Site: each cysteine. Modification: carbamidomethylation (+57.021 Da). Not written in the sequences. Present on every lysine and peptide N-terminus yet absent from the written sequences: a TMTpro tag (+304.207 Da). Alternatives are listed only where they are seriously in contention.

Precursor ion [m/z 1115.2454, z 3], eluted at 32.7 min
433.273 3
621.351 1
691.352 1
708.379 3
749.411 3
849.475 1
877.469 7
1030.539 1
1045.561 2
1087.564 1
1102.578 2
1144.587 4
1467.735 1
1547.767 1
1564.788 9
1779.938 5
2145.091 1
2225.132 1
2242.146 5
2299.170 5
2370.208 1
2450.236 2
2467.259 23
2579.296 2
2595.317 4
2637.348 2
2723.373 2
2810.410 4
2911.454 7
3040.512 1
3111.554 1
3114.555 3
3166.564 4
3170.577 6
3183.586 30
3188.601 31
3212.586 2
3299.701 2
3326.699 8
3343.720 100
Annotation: 708.379: y7, 1030.539: y10, 1087.564: y11, 1144.587: y12, 1467.735: y15, 1564.788: y16, 2145.091: y21, 2242.146: y22, 2299.170: y23, 2370.208: y24, 2467.259: y25, 2595.317: y26, 2723.373: y27, 2810.410: y28, 2911.454: y29, 433.273: b1, 621.351: b3, 749.411: b4, 877.469: b5, 1045.561: b7, 1102.578: b8, 1779.938: b14, 691.352: y7-NH3, 1547.767: y16-NH3, 2225.132: y22-NH3, 2450.236: y25-NH3, 849.475: a5, 3343.720: precursor
Interpretation: QTSQQPAGPPAQQRPPPQ[Deamidated]GGPPQPGPGPQR (confidence 95%)
Monoisotopic mass: 3342.7142 Da | Intensity explained: 68% | Species: Rattus norvegicus | Neutral mass: 3342.714 Da

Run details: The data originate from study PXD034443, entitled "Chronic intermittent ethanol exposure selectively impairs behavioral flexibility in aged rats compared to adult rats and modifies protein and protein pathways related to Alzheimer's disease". Sample species: Rattus norvegicus. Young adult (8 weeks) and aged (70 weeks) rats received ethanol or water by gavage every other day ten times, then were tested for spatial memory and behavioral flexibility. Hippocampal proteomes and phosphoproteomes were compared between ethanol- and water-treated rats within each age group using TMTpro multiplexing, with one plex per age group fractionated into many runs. Experimental condition: material: hippocampus; time: young adult (8 weeks old at start); tmt mix: ethanol gavage and water gavage rats; fraction: 15. The proteins had been digested by trypsin. Spectrometer: Q Exactive HF.